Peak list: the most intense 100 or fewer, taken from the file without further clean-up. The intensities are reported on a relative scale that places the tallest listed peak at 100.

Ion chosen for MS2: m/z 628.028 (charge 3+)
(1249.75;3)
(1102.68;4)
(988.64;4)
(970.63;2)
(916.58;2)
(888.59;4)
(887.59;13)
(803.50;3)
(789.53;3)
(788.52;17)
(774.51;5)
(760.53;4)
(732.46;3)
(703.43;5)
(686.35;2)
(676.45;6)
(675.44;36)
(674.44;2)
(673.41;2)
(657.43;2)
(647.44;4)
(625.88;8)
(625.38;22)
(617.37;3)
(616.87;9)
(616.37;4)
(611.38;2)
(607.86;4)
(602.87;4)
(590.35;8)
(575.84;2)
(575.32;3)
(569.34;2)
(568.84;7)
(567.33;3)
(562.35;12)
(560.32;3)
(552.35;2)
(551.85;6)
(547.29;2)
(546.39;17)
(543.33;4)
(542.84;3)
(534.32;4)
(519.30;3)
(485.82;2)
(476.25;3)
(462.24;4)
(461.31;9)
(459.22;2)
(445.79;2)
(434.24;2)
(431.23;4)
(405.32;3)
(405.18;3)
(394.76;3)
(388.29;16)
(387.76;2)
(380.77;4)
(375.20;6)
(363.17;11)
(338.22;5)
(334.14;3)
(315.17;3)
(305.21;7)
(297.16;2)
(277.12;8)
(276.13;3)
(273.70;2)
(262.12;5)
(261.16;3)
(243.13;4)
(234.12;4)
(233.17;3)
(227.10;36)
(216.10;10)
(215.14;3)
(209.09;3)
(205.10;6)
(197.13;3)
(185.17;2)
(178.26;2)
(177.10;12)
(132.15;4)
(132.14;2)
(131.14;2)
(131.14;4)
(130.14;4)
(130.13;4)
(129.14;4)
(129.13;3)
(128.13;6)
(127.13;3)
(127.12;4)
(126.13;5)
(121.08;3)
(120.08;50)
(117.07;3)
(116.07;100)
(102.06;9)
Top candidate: LK(tmtpro)EIVTNFLAGFEP
Assignment confidence: 99%
Mods: a TMTpro tag on K2 | Matched intensity: 82% | Bonds covered: 8 of 13 | From protein: ATP synthase F(1) complex subunit alpha, mitochondrial (Atp5f1a, Q03265) | Order not shown by the fragments: L1-K2, L9-E13
Explained peaks: immonium E (102.06), y1 (116.07), y1 isotope (117.07), immonium F (120.08), immonium F isotope (121.08), tag reporter (126.13), tag reporter (127.12), tag reporter (127.13), tag reporter (128.13), tag reporter (129.13), tag reporter (129.14), tag reporter (130.13), tag reporter (130.14), tag reporter (131.14), tag reporter (131.14), tag reporter (132.14), tag reporter (132.15), int GF-CO (177.10), int GF (205.10), int EI-CO (215.14), int TN (216.10), y2-H2O (227.10), int FL-CO (233.17), int NF-CO (234.12), int EI (243.13), int FL (261.16), int NF (262.12), b2++ (273.70), int AGF (276.13), int FE (277.12), int VTN-H2O (297.16), cleaved tag (305.21), int VTN (315.17), int GFE (334.14), b3++ (338.22), int TNF (363.17), int NFL (375.20), b4++ (394.76), int AGFE (405.18), int VTNF (462.24), int TNFL (476.25), b6-H2O++ (485.82), b7-H2O++ (542.84), b7-NH3++ (543.33), b2 (546.39), b7++ (551.85), b7++ isotope (552.35), int K(tmtpro)E (562.35), b8-H2O++ (616.37), b8-NH3++ (616.87), b8-NH3++ isotope (617.37), b8++ (625.38), b8++ isotope (625.88), a3 (647.44), b3-H2O (657.43), b9-NH3++ (673.41), b3 (675.44), b3 isotope (676.45), a4 (760.53), int K(tmtpro)EIV (774.51), b4 (788.52), b4 isotope (789.53), b5 (887.59), b5 isotope (888.59), b6-H2O (970.63), b6 (988.64), b7 (1102.68), b8 (1249.75)

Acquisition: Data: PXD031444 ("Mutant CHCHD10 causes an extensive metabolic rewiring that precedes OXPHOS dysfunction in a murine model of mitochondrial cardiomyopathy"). Species of origin: Mus musculus. Cleavage enzyme: trypsin. Note that the data were acquired on Orbitrap Fusion Lumos with HCD fragmentation.